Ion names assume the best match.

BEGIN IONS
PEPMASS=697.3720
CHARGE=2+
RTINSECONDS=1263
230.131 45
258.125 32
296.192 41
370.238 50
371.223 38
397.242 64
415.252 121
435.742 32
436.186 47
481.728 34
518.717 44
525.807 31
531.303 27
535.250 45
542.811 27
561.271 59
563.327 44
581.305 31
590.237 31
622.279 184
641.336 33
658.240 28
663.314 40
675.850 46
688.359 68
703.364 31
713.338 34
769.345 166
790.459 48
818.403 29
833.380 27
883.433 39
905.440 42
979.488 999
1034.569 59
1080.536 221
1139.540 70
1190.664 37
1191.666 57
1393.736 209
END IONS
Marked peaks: 436.186 is y3 +C[Carbamidomethyl]EK | 535.250 is y4 +V | 622.279 is y5 +S | 769.345 is y6 +F | 979.488 is y8 +PL | 1080.536 is y9 +T | 415.252 is b4 | 481.728 is y8-NH3++ | 581.305 is y10-H2O++ | 296.192 is b3-H2O | 397.242 is b4-H2O | 688.359 is prec-H2O++ | 1393.736 is prec
Sequence: LTVTPLFSVC[Carbamidomethyl]EK (confidence 99%)
Modifications: carbamidomethylation on C10
Formula: C63H104N14O19S
Intensity explained: 67%
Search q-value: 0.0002
Source protein: Anaerobic ribonucleoside-triphosphate reductase (Amuc_0862, B2UQG0)
Species: Akkermansia muciniphila
Precursor neutral mass: 1392.729 Da

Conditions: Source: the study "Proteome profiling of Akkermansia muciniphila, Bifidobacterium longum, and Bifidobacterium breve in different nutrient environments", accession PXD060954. The origin of the sample is Akkermansia muciniphila ATCC BAA-835. Recorded for this sample: strain: ATCC BAA-835; treatment: monoculture; medium: BHI base medium; material: cell pellet; time: 24 h. The proteins had been digested by trypsin. Measurements were performed with timsTOF Pro as the instrument.